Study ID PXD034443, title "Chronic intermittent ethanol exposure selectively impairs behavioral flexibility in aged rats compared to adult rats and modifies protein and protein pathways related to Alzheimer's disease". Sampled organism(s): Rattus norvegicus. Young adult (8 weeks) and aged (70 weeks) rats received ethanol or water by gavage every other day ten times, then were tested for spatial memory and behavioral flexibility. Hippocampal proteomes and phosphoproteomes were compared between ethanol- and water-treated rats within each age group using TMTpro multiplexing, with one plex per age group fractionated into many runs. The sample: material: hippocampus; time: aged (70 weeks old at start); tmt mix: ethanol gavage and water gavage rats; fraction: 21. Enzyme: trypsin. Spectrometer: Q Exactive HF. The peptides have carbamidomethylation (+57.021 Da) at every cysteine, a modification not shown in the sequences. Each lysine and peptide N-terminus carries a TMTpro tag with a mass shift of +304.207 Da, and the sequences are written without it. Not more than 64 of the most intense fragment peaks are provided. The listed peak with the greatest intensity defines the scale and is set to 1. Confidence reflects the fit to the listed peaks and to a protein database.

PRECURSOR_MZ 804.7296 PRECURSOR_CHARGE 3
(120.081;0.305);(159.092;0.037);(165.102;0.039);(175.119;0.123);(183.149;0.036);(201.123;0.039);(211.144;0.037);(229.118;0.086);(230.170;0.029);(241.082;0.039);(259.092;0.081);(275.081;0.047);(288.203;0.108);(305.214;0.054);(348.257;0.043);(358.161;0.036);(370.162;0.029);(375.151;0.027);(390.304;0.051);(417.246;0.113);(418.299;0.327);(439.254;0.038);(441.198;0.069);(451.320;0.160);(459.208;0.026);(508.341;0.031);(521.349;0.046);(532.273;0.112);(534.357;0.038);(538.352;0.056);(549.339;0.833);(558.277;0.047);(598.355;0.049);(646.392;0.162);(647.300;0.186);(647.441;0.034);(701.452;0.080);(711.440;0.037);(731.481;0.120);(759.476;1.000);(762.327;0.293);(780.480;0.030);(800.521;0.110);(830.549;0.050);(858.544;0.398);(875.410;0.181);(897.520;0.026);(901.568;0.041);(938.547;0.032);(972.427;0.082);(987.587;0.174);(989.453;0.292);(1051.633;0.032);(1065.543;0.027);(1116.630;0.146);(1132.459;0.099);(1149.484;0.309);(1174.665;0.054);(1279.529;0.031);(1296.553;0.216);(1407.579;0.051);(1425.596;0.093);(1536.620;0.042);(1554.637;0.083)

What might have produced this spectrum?
LMPLVEEFCNLDDDELR (high)

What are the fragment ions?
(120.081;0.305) [imm F];(159.092;0.037) [unassigned];(165.102;0.039) [unassigned];(175.119;0.123) [y1];(183.149;0.036) [int. PL-28];(201.123;0.039) [int. VE-28];(211.144;0.037) [int. PL];(229.118;0.086) [int. VE];(230.170;0.029) [unassigned];(241.082;0.039) [int. EE-18];(259.092;0.081) [int. EE];(275.081;0.047) [int. CN];(288.203;0.108) [y2];(305.214;0.054) [tag ion];(348.257;0.043) [unassigned];(358.161;0.036) [int. VEE];(370.162;0.029) [unassigned];(375.151;0.027) [unassigned];(390.304;0.051) [a1];(417.246;0.113) [y3];(418.299;0.327) [b1];(439.254;0.038) [int. PLVE];(441.198;0.069) [unassigned];(451.320;0.160) [unassigned];(459.208;0.026) [unassigned];(508.341;0.031) [unassigned];(521.349;0.046) [a2];(532.273;0.112) [y4];(534.357;0.038) [unassigned];(538.352;0.056) [unassigned];(549.339;0.833) [b2];(558.277;0.047) [unassigned];(598.355;0.049) [unassigned];(646.392;0.162) [b3];(647.300;0.186) [y5];(647.441;0.034) [unassigned];(701.452;0.080) [unassigned];(711.440;0.037) [unassigned];(731.481;0.120) [a4];(759.476;1.000) [b4];(762.327;0.293) [y6];(780.480;0.030) [unassigned];(800.521;0.110) [unassigned];(830.549;0.050) [a5];(858.544;0.398) [b5];(875.410;0.181) [y7];(897.520;0.026) [unassigned];(901.568;0.041) [unassigned];(938.547;0.032) [unassigned];(972.427;0.082) [y8-17];(987.587;0.174) [b6];(989.453;0.292) [y8];(1051.633;0.032) [unassigned];(1065.543;0.027) [unassigned];(1116.630;0.146) [b7];(1132.459;0.099) [y9-17];(1149.484;0.309) [y9];(1174.665;0.054) [unassigned];(1279.529;0.031) [y10-17];(1296.553;0.216) [y10];(1407.579;0.051) [y11-18];(1425.596;0.093) [y11];(1536.620;0.042) [y12-18];(1554.637;0.083) [y12]

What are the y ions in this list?
y1, y2, y3, y4, y5, y6, y7, y8, y9, y10, y11 and y12.

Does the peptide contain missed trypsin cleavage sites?
None.

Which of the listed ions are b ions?
b1, b2, b3, b4, b5, b6 and b7.